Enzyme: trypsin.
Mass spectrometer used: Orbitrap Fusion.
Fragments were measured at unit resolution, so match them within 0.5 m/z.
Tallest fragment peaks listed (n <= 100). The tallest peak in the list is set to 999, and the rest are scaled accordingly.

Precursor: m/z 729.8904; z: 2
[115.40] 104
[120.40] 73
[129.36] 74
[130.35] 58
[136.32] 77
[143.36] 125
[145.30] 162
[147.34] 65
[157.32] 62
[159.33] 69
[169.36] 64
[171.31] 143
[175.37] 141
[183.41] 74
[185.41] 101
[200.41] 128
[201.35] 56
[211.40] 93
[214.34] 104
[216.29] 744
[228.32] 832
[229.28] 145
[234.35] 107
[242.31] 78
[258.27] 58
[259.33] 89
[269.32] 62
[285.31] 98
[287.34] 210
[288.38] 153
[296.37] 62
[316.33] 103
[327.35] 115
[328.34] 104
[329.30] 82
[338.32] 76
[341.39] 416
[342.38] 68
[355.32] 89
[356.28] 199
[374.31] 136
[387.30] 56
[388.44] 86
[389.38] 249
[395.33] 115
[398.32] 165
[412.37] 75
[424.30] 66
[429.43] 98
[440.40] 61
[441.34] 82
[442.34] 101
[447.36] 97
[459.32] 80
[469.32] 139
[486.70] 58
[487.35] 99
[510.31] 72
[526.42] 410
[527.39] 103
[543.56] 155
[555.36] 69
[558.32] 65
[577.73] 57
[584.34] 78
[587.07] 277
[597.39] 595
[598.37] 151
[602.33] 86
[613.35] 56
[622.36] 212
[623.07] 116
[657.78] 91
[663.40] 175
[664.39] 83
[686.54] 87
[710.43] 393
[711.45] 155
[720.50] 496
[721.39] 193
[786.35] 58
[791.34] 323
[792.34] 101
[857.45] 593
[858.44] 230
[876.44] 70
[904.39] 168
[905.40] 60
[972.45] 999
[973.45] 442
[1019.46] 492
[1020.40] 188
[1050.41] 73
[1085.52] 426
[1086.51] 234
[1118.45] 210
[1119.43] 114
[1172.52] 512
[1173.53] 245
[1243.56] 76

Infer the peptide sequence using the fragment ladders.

The precursor is at m/z 729.8904, its charge is 2+, and its neutral mass is 1457.766 Da.

With water plus a proton (19.018) as the starting point, the y ladder from the C-terminus reads:
y1 175.37: +156.35 = R
y3 389.38: +214.01 = possibly D + V, or L/I + T
y4 526.42: +137.04 = H
y5 597.39: +70.97 = A
y6 710.43: +113.04 = L/I
y7 857.45: +147.02 = F
y8 972.45: +115.00 = D
y9 1085.52: +113.07 = L/I
y10 1172.52: +87.00 = S
y11 1243.56: +71.04 = A
Step from the last y ion to MH+: 215.21 = possibly K/Q + S, or N + T

Reading from the N-terminal end, the b series starts at a proton (1.007):
b2 145.30: +144.29 = possibly G + S
b3 216.29: +70.99 = A
b4 287.34: +71.05 = A
b5 374.31: +86.97 = S
b6 487.35: +113.04 = L/I
b7 602.33: +114.98 = D

From these steps alone: {144.29}AASLDFLAH{214.01}R. Each L may be isoleucine.

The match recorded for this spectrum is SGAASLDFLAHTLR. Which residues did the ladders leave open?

The gap of 144.29 is SG, calculated 144.053.
The gap of 214.01 is TL, calculated 214.132.
The peptide's calculated mass is 1457.763 Da.

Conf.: very strong
Peaks accounted for: 145.30 [b(2)], 175.37 [y(1)], 216.29 [b(3)], 269.32 [b(4)-H2O], 287.34 [b(4)], 356.28 [b(5)-H2O], 374.31 [b(5)], 389.38 [y(3)], 429.43 [y(7) 2+], 459.32 [a(6)], 469.32 [b(6)-H2O], 486.70 [y(8) 2+], 487.35 [b(6)], 526.42 [y(4)], 527.39 [y(4) 13C], 543.56 [y(9) 2+], 584.34 [b(7)-H2O], 587.07 [y(10) 2+], 597.39 [y(5)], 598.37 [y(5) 13C], 602.33 [b(7)], 622.36 [y(11) 2+], 686.54 [y(13) 2+], 710.43 [y(6)], 711.45 [y(6) 13C], 720.50 [precursor-H2O 2+], 857.45 [y(7)], 858.44 [y(7) 13C], 972.45 [y(8)], 973.45 [y(8) 13C], 1085.52 [y(9)], 1086.51 [y(9) 13C], 1172.52 [y(10)], 1173.53 [y(10) 13C], 1243.56 [y(11)]